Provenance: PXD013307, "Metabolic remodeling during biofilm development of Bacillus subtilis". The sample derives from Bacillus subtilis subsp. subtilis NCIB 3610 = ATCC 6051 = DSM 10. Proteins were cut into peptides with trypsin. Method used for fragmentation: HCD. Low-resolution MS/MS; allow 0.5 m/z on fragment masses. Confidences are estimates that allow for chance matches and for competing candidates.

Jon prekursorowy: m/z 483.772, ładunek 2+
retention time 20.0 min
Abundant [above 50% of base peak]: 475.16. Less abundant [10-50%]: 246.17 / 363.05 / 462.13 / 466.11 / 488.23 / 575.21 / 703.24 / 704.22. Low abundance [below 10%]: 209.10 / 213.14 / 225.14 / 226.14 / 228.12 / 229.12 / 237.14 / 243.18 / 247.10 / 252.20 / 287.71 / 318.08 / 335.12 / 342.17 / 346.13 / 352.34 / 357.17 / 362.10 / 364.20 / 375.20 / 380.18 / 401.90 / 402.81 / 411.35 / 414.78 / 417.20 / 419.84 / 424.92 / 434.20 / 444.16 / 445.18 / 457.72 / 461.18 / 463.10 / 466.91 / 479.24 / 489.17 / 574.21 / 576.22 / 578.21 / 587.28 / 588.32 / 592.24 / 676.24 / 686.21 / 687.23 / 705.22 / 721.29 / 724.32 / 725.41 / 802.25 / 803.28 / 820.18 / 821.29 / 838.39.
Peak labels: 475.16 -> parent-H2O(2+), 246.17 -> y2, 363.05 -> b3-NH3, 704.22 -> b6-NH3, 462.13 -> b4-NH3, 488.23 -> y4, 703.24 -> b6-H2O, 575.21 -> b5-NH3, 587.28 -> y5, 724.32 -> y6, 461.18 -> b4-H2O, 479.24 -> b4, 721.29 -> b6, 357.17 -> y3-H2O, 380.18 -> b3, 226.14 -> b2-NH3, 362.10 -> b3-H2O, 243.18 -> b2, 225.14 -> b2-H2O, 705.22 -> b6-NH3 M+1, 375.20 -> y3, 228.12 -> y2-H2O, 574.21 -> b5-H2O, 725.41 -> y6 M+1, 576.22 -> b5-NH3 M+1, 489.17 -> y4 M+1, 588.32 -> y5 M+1, 592.24 -> b5, 364.20 -> b3-NH3 M+1, 463.10 -> b4-NH3 M+1
Possible identities:
1. QNHVLEVK (confidence 0.99)
Elemental formula: C42H71N13O13
Bond coverage: 5 of 7
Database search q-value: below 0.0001
From protein: Phosphate import ATP-binding protein PstB 2 (pstB2, P46341)
Position in protein: 19-26
Species: Bacillus subtilis